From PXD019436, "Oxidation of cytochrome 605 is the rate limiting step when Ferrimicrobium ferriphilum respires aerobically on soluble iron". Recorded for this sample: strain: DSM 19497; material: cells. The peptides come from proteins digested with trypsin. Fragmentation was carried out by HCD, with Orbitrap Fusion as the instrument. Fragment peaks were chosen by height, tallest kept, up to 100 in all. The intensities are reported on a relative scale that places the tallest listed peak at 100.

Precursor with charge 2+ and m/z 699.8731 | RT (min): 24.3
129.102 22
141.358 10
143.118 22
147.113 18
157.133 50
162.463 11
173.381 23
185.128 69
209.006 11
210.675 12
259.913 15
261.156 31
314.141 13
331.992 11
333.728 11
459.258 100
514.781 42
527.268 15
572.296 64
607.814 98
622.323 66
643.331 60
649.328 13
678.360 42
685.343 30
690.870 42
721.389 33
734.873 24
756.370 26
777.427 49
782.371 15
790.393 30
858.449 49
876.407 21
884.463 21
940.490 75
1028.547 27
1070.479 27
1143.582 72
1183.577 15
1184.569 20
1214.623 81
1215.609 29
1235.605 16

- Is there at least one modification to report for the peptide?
  Yes, the following: deamidation on N4.

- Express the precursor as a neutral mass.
  Taking the proton mass 1.00728 off the m/z and then multiplying by 2 gives 1397.732 Da.

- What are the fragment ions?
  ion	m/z
y1 +K	147.113
y2 +N	261.156
y4 +PT	459.258
y5 +Y	622.323
y6 +V	721.389
y7 +H	858.449
y9 +GL	1028.547
y9++	514.781
y10 +N(deam)	1143.582
y10++	572.296
y11 +A	1214.623
y11++	607.814
y12++ +A	643.331
b2 +LA	185.128
b7	678.360
b8 +V	777.427
b9 +Y	940.490
y1-H2O	129.102
b12-NH3	1235.605
a2	157.133
p-H2O++	690.870

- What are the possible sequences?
  LAAN(deam)GLHVYPTNK
Reliability: confident
Alternative assignments: none

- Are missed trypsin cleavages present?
  Zero missed sites.

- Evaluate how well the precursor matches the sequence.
  The computed m/z is 699.8724; the error is therefore +1.0 ppm.